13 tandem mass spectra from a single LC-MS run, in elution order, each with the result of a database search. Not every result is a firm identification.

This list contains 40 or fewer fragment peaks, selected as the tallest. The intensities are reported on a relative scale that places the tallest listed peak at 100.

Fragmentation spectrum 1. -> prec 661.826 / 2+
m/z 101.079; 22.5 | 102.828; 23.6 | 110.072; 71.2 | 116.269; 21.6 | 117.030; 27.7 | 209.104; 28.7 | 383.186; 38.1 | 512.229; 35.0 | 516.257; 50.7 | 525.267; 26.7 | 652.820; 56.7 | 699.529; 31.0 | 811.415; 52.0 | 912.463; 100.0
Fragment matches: 811.415 [y8], 912.463 [y9 +T], 525.267 [y10²⁺ +H], 512.229 [b5], 516.257 [y10-H2O²⁺], 652.820 [p-H2O²⁺], 209.104 [int. AH], 110.072 [imm(H)]
Candidate: MAAHTMGNATVGR[+6.0201] 90%
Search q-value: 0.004

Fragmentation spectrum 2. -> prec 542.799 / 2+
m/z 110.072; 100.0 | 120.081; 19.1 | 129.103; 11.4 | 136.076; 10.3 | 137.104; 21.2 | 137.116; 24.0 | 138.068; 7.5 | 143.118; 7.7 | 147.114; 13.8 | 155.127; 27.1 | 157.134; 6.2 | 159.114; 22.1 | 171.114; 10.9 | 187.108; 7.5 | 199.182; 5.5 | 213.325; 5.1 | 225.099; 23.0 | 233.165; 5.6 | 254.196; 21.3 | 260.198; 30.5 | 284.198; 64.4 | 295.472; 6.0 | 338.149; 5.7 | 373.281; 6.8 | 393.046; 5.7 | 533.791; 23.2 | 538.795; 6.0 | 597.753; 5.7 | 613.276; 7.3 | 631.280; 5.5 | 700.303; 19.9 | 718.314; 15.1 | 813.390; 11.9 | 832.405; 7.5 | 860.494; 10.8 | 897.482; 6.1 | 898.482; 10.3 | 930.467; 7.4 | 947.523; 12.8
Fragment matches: 155.127 [y1 +K[+8.0142]], 254.196 [y2 +V], 860.494 [y8], 947.523 [y9 +S], 225.099 [b2 +HS], 631.280 [b6], 718.314 [b7 +S], 930.467 [b9 +IV], 137.116 [y1-H2O], 613.276 [b6-H2O], 700.303 [b7-H2O], 813.390 [b8-H2O], 533.791 [p-H2O²⁺], 110.072 [imm(H)], 120.081 [imm(F)]
Candidate: HSATFSSIVK[+8.0142] 99%
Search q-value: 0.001

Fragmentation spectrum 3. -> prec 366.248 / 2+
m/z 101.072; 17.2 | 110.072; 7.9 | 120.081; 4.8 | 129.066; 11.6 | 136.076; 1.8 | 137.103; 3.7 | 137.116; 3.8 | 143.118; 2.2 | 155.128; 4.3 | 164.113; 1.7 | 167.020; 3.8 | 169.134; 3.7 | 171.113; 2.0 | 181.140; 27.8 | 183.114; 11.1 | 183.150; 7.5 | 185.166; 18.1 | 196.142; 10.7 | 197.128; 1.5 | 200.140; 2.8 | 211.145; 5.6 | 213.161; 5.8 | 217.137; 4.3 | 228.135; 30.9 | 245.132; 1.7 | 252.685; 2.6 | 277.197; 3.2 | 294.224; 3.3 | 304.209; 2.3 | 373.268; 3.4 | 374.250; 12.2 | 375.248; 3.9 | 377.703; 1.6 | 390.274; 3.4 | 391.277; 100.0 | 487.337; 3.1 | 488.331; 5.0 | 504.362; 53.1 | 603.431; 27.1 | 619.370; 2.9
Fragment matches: 181.140 [y1 +R[+6.0201]], 294.224 [y2 +I], 391.277 [y3 +P], 504.362 [y4 +L], 252.685 [y4²⁺], 603.431 [y5 +V], 129.066 [b2 +GA], 228.135 [b3 +V], 164.113 [y1-NH3], 277.197 [y2-NH3], 373.268 [y3-H2O], 374.250 [y3-NH3], 487.337 [y4-NH3], 101.072 [a2], 200.140 [a3], 143.118 [int. AV-CO], 171.113 [int. AV], 183.150 [int. LP-CO], 185.166 [int. VL-CO], 211.145 [int. LP], 213.161 [int. VL]
Candidate: GAVLPIR[+6.0201] 99%
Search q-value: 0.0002

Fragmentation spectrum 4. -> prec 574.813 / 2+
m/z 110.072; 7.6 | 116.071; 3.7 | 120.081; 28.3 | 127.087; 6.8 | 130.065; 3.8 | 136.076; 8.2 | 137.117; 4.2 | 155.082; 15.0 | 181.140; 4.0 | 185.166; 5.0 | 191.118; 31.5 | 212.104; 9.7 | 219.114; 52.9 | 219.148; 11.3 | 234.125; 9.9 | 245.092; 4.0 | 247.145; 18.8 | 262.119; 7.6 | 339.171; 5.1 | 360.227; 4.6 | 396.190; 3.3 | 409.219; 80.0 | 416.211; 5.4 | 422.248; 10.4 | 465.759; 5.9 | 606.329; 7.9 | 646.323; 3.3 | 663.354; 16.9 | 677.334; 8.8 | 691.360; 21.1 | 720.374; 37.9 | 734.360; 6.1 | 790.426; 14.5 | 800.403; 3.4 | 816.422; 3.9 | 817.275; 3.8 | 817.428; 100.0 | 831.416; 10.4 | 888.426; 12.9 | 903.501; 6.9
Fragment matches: 181.140 [y1 +R[+6.0201]], 422.248 [y4 +PGS], 606.329 [y6 +PS], 663.354 [y7 +G], 720.374 [y8 +G], 817.428 [y9 +P], 409.219 [y9²⁺], 465.759 [y10²⁺ +I], 219.114 [b2 +AF], 646.323 [y7-NH3], 800.403 [y9-NH3], 191.118 [a2], 127.087 [int. PG-CO], 155.082 [int. PG], 212.104 [int. PGG], 396.190 [int. PGGPS], 120.081 [imm(F)]
Candidate: AFIPGGPSPGSR[+6.0201] 99%
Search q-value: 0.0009

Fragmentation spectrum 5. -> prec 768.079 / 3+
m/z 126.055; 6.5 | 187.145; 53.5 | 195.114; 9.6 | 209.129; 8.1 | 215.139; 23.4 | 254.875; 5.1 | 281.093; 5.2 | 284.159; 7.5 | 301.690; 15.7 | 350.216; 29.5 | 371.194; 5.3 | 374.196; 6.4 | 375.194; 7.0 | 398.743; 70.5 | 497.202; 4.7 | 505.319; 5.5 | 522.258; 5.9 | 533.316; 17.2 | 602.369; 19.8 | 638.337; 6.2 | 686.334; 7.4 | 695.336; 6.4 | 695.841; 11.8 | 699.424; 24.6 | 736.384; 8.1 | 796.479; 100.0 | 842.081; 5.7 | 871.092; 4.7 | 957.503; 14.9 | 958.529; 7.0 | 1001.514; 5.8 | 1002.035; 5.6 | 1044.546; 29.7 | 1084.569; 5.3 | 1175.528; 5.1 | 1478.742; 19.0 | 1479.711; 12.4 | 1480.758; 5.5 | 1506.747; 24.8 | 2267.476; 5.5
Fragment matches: 505.319 [y5], 602.369 [y6 +P], 301.690 [y6²⁺], 699.424 [y7 +P], 350.216 [y7²⁺], 796.479 [y8 +P], 398.743 [y8²⁺], 1044.546 [y21²⁺], 215.139 [b2 +TL], 1506.747 [b15], 533.316 [y11-H2O²⁺], 284.159 [b3-H2O], 371.194 [b4-H2O], 695.336 [b14-H2O²⁺], 187.145 [a2], 195.114 [int. PP]
Candidate: TLSSPSNR[+6.0201]PSGETSVPPPPAVGR[+6.0201] 90%
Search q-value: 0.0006

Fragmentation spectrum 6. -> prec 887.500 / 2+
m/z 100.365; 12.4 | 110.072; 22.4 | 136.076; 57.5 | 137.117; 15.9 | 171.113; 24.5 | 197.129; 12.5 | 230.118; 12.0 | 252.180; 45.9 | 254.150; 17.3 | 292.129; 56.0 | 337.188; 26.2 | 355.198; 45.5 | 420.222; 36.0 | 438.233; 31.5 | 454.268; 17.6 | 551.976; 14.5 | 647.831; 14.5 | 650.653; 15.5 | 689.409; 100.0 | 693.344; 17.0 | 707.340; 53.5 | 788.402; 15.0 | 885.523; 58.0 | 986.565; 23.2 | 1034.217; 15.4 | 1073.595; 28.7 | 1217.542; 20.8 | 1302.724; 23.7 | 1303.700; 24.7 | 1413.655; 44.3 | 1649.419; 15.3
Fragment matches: 252.180 [y2 +PK[+8.0142]], 689.409 [y7], 885.523 [y9 +PV], 986.565 [y10 +T], 1073.595 [y11 +S], 1302.724 [y13 +TQ], 171.113 [b2 +AV], 788.402 [b8], 137.117 [y1-H2O], 254.150 [b3-H2O], 355.198 [b4-H2O], 454.268 [b5-H2O], 197.129 [int. PV], 438.233 [int. PGPSV]
Candidate: AVTTVTQSTPVPGPSVPK[+8.0142] 90%
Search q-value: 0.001

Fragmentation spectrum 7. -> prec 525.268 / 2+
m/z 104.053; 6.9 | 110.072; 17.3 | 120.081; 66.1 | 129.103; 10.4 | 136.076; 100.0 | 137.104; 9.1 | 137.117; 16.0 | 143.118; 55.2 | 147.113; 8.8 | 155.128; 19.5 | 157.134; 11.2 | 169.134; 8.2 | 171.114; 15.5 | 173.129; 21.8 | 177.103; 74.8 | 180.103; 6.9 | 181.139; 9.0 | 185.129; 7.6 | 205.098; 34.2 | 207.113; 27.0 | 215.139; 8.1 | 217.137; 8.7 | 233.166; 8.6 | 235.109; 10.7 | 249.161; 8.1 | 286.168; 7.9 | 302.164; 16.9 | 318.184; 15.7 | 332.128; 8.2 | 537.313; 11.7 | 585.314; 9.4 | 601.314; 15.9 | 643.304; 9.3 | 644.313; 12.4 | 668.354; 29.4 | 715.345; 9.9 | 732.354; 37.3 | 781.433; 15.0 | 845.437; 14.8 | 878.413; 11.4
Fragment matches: 155.128 [y1 +K[+8.0142]], 302.164 [y2 +M[+15.9949]], 601.314 [y5 +AEV], 732.354 [y6 +M], 845.437 [y7 +I], 205.098 [b2 +GF], 318.184 [b3 +I], 137.117 [y1-H2O], 537.313 [y5-CH4SO], 668.354 [y6-CH4SO], 177.103 [a2], 332.128 [int. MAE], 104.053 [imm(M)], 120.081 [imm(F)]
Candidate: GFIMAEVM[+15.9949]K[+8.0142] 95%
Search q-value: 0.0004

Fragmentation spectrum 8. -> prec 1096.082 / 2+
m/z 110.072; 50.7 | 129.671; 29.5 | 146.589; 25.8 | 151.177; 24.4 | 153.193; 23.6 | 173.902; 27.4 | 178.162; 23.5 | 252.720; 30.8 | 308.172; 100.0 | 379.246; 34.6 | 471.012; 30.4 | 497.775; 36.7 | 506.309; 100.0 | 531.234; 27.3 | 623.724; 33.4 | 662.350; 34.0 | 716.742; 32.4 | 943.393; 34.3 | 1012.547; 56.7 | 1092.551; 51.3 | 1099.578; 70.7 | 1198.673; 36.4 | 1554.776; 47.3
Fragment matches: 1012.547 [y8], 1099.578 [y9 +S], 1198.673 [y10 +V], 1554.776 [y14], 308.172 [b3 +LGH], 506.309 [b5 +VV], 1092.551 [b11], 379.246 [y3-H2O], 110.072 [imm(H)]
Candidate: LGHVVMGNNAVSPYQQVIEK[+8.0142] 90%
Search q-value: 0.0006

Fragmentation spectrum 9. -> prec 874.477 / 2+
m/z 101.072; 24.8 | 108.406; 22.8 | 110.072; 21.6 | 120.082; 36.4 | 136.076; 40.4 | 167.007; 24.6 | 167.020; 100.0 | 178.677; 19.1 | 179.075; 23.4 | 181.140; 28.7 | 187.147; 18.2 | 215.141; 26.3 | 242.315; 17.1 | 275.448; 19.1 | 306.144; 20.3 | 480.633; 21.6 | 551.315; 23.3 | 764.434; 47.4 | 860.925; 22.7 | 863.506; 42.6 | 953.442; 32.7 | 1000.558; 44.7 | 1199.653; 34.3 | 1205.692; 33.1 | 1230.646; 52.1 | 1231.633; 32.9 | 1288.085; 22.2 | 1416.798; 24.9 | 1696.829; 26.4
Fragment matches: 181.140 [y1 +R[+6.0201]], 551.315 [y5], 764.434 [y8 +AAA], 863.506 [y9 +V], 1000.558 [y10 +H], 1230.646 [y12 +TE], 306.144 [b3 +FGT], 110.072 [imm(H)], 120.082 [imm(F)]
Candidate: FGTVLTEHVAAAELGAR[+6.0201] 90%
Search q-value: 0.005

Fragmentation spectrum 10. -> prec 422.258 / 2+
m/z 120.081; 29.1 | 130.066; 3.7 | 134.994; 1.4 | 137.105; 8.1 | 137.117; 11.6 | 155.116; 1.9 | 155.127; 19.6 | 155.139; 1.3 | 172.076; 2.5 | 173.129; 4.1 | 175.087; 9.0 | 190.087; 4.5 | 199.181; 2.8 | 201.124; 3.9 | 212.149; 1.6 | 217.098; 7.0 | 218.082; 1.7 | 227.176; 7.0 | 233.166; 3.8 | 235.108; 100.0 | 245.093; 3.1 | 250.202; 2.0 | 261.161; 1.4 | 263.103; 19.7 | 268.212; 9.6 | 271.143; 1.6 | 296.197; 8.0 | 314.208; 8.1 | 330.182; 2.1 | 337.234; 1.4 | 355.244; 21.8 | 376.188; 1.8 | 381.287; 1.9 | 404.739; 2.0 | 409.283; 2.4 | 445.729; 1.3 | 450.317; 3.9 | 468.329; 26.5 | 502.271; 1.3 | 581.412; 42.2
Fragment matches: 155.127 [y1 +K[+8.0142]], 268.212 [y2 +L], 355.244 [y3 +S], 468.329 [y4 +L], 581.412 [y5 +L], 263.103 [b2 +DF], 376.188 [b3 +L], 137.117 [y1-H2O], 250.202 [y2-H2O], 337.234 [y3-H2O], 450.317 [y4-H2O], 245.093 [b2-H2O], 235.108 [a2], 173.129 [int. LS-CO], 199.181 [int. LL-CO], 201.124 [int. LS], 227.176 [int. LL], 233.166 [int. FL-CO], 261.161 [int. FL], 296.197 [int. LLS-H2O], 314.208 [int. LLS], 120.081 [imm(F)]
Candidate: DFLLSLK[+8.0142] 99%
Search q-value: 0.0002

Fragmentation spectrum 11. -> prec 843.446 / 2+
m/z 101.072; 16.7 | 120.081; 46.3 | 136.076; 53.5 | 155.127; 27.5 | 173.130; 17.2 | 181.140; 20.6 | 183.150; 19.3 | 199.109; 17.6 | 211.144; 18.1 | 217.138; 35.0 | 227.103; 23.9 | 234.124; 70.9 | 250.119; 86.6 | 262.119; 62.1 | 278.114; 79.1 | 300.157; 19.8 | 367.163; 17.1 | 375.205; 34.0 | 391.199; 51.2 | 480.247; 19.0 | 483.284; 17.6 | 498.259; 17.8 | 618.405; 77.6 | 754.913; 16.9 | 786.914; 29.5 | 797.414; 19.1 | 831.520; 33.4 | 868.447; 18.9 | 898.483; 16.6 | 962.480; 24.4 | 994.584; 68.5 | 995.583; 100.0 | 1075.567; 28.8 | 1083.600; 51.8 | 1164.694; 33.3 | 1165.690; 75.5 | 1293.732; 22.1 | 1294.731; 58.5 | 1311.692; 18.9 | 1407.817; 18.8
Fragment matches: 155.127 [y1 +K[+8.0142]], 962.480 [y8], 1075.567 [y9 +L], 786.914 [y14²⁺], 211.144 [b2 +IP], 498.259 [b5 +EGT], 898.483 [y8-CH4SO], 754.913 [y14-CH4SO²⁺], 480.247 [b5-H2O], 183.150 [a2]
Candidate: IPEGTILTM[+15.9949]DMLTVK[+8.0142] 40% / IPEGTILTMDM[+15.9949]LTVK[+8.0142] 30%
Positional isomers that this scan does not fully resolve.

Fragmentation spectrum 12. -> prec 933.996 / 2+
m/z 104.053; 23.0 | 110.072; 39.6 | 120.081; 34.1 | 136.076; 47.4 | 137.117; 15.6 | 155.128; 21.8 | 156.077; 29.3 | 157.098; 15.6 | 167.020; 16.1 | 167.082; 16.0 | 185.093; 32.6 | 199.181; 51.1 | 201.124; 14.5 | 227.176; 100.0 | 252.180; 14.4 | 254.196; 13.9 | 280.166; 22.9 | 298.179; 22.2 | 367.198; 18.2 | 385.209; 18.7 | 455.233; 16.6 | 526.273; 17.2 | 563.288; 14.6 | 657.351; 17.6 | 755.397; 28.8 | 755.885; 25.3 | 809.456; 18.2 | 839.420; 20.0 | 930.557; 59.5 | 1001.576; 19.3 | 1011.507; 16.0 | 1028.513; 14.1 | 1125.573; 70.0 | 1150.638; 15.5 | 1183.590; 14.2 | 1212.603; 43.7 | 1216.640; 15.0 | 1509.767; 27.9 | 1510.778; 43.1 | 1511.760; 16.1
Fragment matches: 155.128 [y1 +K[+8.0142]], 254.196 [y2 +V], 1028.513 [y9], 1125.573 [y10 +P], 563.288 [y10²⁺], 1212.603 [y11 +S], 1509.767 [y14 +PSL], 755.397 [y14²⁺], 227.176 [b2 +IL], 137.117 [y1-H2O], 455.233 [y8-H2O²⁺], 199.181 [a2], 157.098 [int. PS-CO], 167.082 [int. PS-H2O], 185.093 [int. PS], 201.124 [int. SL], 280.166 [int. PSL-H2O], 298.179 [int. PSL], 385.209 [int. PSLS], 104.053 [imm(M)], 1510.778 [y14 iso1]
Candidate: ILMPSLSPTMEEGNIVK[+8.0142] 90%
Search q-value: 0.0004

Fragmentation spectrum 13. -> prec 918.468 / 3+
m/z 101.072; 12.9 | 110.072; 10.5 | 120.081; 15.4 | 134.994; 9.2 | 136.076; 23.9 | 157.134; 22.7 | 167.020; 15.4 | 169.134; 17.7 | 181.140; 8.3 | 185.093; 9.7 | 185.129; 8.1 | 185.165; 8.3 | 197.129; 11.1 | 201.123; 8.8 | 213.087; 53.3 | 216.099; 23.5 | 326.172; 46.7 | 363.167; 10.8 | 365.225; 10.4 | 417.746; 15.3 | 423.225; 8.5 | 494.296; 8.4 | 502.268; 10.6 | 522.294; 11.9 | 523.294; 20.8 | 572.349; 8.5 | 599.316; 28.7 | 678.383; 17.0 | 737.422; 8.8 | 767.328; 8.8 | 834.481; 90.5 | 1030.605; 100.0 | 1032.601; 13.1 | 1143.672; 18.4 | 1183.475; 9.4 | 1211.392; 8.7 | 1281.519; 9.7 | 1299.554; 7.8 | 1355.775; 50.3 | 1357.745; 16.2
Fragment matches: 181.140 [y1 +R[+6.0201]], 365.225 [y3 +PS], 523.294 [y5 +SA], 737.422 [y7 +TI], 834.481 [y8 +P], 417.746 [y8²⁺], 1030.605 [y10 +PV], 1143.672 [y11 +L], 572.349 [y11²⁺], 1355.775 [y13 +PD], 678.383 [y13²⁺], 216.099 [b2 +SQ], 363.167 [b3 +F], 767.328 [b6 +FEQ], 1299.554 [b12], 1183.475 [b11-NH3], 169.134 [int. VP-CO], 185.093 [int. PS], 197.129 [int. VP], 201.123 [int. IS], 213.087 [int. PD], 326.172 [int. PDL], 423.225 [int. PDLP], 522.294 [int. PDLPV], 101.072 [imm(Q)], 120.081 [imm(F)]
Candidate: SQFFEQGSSDSVVPDLPVPTISAPSR[+6.0201] 90%
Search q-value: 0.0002

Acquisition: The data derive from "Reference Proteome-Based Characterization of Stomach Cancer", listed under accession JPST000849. Sampled organism(s): Homo sapiens. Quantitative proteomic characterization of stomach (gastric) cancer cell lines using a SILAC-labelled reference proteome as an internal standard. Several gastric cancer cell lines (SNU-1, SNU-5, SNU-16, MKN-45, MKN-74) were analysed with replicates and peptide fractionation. Gastric cancer cell lysates mixed with a heavy SILAC-labelled reference proteome, digested, peptides fractionated, and fractions analysed by LC-MS/MS on a Q Exactive. Conditions of this sample: strain: SNU-16; material: cells; health: stomach cancer; fraction: fraction 6. Proteolysis was carried out with trypsin. Instrument: Q Exactive, HCD.